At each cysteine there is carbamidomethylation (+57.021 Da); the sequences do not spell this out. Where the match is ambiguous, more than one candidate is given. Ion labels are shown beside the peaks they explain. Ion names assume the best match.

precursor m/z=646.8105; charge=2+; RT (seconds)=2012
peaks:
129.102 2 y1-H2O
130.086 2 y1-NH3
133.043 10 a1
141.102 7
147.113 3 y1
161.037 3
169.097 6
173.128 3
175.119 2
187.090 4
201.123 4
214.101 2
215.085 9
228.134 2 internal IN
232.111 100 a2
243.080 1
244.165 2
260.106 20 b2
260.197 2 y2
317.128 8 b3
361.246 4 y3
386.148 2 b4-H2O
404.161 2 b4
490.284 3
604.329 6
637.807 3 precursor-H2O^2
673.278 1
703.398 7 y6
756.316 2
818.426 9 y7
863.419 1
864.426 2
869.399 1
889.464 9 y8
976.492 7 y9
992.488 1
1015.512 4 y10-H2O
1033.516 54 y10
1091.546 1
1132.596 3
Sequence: CVGSADINDTIK (confidence 99%)
Molecular formula: C52H89N15O21S; Theoretical neutral mass: 1291.6078 Da; Explained intensity: 79%; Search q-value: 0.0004; Protein match: Metallo-mystery pair system four-Cys motif protein (EHO51_13205, A0A3G8M935); Residues: 111-122; Order not fixed by the main ion series: C1-V2, I7-D9

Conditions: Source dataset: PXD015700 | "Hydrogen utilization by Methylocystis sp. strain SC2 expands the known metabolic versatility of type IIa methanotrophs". Sample from Methylocystis hydrogenophila. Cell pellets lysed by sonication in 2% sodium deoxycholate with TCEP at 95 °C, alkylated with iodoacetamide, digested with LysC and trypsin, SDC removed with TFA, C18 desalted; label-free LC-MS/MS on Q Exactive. Sample details: strain: SC2; material: cells. Proteins were digested with trypsin. Run on Q Exactive.